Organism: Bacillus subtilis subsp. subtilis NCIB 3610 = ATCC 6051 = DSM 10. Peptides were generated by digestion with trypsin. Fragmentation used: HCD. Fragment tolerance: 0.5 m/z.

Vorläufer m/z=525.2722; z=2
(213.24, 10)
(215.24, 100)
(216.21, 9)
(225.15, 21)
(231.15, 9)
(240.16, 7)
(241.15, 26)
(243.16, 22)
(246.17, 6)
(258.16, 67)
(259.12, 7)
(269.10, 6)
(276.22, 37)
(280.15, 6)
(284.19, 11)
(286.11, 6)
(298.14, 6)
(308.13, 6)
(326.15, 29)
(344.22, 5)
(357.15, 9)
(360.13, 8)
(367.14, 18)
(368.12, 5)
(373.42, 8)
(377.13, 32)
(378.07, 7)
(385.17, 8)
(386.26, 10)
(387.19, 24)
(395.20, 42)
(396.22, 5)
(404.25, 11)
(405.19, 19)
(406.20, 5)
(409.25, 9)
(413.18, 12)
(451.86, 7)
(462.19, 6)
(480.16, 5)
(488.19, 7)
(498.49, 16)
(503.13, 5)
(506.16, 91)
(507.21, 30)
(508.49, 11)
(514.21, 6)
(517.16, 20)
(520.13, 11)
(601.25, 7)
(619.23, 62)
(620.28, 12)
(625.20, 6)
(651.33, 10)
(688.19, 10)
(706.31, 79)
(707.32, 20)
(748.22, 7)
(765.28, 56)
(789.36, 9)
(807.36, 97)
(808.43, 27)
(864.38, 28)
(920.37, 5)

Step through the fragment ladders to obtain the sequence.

Precursor m/z = 525.2722, charge = 2+, neutral mass = 1048.530 Da.

The y ions, taken from the C-terminus, build up from water plus a proton (19.018):
y2 276.22: +257.20 = a mass that would fit A + W, or C(+57.02) + P, or E + K/Q, or R + T
y3 405.19: +128.97 = E
y4 506.16: +100.97 = T
y5 619.23: +113.07 = L/I
y6 706.31: +87.08 = S
y7 807.36: +101.05 = T
y8 920.37: +113.01 = L/I
What remains between the final y ion and the whole peptide (MH+)? 129.17 = E

Reading the b ions from the N-terminus, with a proton (1.007) as the start:
b2 243.16: +242.15 = a mass that would fit E + L/I, or K/Q + N
b3 344.22: +101.06 = T

Partial sequence: ELTSLTE<257.20>. Leu and Ile weigh the same, so both are written L.

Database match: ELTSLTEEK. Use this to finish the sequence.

257.20: EK, 257.138 by calculation
The whole peptide comes to 1048.529 Da, against 1048.530 measured.

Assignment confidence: near certain, 99%
Peak assignments: y2 276.22, y3 405.19, y4 506.16, y5 619.23, y6 706.31, y7 807.36, y7^2 404.25, y8 920.37, b2 243.16, b3 344.22, y3-H2O 387.19, y4-H2O 488.19, y5-H2O 601.25, y7-H2O 789.36, b2-H2O 225.15, b3-H2O 326.15, b4-H2O 413.18, a2 215.24, y3 M+1 406.20, y4 M+1 507.21, y5 M+1 620.28, y6 M+1 707.32, y7 M+1 808.43